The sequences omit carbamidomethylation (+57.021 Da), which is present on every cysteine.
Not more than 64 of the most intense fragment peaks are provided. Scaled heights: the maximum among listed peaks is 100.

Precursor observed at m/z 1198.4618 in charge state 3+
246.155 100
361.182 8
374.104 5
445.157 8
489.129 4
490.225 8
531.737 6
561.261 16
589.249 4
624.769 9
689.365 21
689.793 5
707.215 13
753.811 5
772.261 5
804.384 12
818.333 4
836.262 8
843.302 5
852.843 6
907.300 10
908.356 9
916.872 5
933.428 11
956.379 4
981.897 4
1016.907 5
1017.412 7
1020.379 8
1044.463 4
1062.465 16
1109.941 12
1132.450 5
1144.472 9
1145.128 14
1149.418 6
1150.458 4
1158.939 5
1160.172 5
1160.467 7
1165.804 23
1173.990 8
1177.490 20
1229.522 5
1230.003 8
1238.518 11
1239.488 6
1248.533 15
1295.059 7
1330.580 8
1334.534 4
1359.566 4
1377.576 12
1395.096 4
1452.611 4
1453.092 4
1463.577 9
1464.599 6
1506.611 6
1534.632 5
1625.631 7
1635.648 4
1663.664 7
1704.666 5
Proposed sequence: AEEDM[Oxidation]DEAIEKGEAEQS[Phospho]EEEADEEDKAEDAR [99%]
Formula: C137H214N37O72PS
Calculated mass: 3592.3680 Da
Share of listed intensity explained: 85%
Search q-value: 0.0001
Observed mass: 3592.364 Da
Peak labels:
246.155 100 y2
361.182 8 y3
374.104 5 ?
445.157 8 b4
489.129 4 ?
490.225 8 y4
531.737 6 y9++
561.261 16 y5
589.249 4 y10++
624.769 9 y11++
689.365 21 y6
689.793 5 ?
707.215 13 b6
753.811 5 y13++
772.261 5 b7-CH4SO
804.384 12 y7
818.333 4 y14++
836.262 8 b7
843.302 5 b8-CH4SO
852.843 6 y15-H3PO4++
907.300 10 b8
908.356 9 ?
916.872 5 y16-H3PO4++
933.428 11 y8
956.379 4 b9-CH4SO
981.897 4 ?
1016.907 5 y18-H3PO4++
1017.412 7 y18-H3PO4++ isotope
1020.379 8 b9
1044.463 4 y9-H2O
1062.465 16 y9
1109.941 12 y20-H3PO4++
1132.450 5 ?
1144.472 9 ?
1145.128 14 ?
1149.418 6 b10
1150.458 4 ?
1158.939 5 y20++
1160.172 5 ?
1160.467 7 y10-NH3
1165.804 23 precursor-H3PO4+++
1173.990 8 y21-H3PO4++
1177.490 20 y10
1229.522 5 ?
1230.003 8 ?
1238.518 11 y22-H3PO4++
1239.488 6 ?
1248.533 15 y11
1295.059 7 y23-H3PO4++
1330.580 8 y24-H3PO4++
1334.534 4 b12
1359.566 4 y12-H2O
1377.576 12 y12
1395.096 4 y25-H3PO4++
1452.611 4 y26-H3PO4++
1453.092 4 ?
1463.577 9 b13
1464.599 6 ?
1506.611 6 y13
1534.632 5 b14
1625.631 7 b29-H3PO4++
1635.648 4 y14
1663.664 7 b15
1704.666 5 y15-H3PO4

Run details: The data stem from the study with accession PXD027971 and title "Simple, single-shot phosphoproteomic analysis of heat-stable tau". Species listed for the study: Macaca mulatta and Rattus norvegicus. Conditions of this sample: material: dorsolateral prefrontal cortex; time: 7 years of age; age group: young; extract: heat-stable fraction, TiO2 phosphopeptide enrichment. The protease used was trypsin. Instrument of acquisition: Q Exactive.